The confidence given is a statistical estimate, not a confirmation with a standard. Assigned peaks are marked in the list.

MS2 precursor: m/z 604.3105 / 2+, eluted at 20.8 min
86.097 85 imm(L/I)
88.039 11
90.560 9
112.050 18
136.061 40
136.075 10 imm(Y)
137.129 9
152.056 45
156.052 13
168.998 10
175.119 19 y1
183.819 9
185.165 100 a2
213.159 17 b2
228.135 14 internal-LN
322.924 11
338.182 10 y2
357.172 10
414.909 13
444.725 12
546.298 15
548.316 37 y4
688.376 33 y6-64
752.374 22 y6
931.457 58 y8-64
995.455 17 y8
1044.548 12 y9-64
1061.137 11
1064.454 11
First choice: VLNEGM[Oxidation]PIYR
Estimated probability: 0.99
Chemical formula: C53H86N14O16S
Theoretical neutral mass: 1206.6067 Da
Intensity explained: 64%
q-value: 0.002
From protein: DnaJ homolog subfamily A member 1 (DNAJA1, P31689)
Position in protein: 303-312
Measured neutral mass: 1206.606 Da
Residues the ladder does not order: V1-L2, N3-E4, G5-M6, P7-I8

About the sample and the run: Sample from Homo sapiens. Immunopeptidomes of renal cell carcinoma tumours from 13 patients were profiled to find tumour-specific HLA class I ligands and neoantigens. Patient exome sequencing gave personalised protein databases. Peptides were identified by database search and de novo sequencing, and each tumour's peptides were fractionated and run as a fraction series. Recorded for this sample: material: kidney tumour tissue; clinical group: renal cell carcinoma; extract: HLA class I immunopeptides (W6/32 immunoprecipitation); fraction: 2. Digestion: none; peptides measured without protease treatment. The instrument was Q Exactive HF.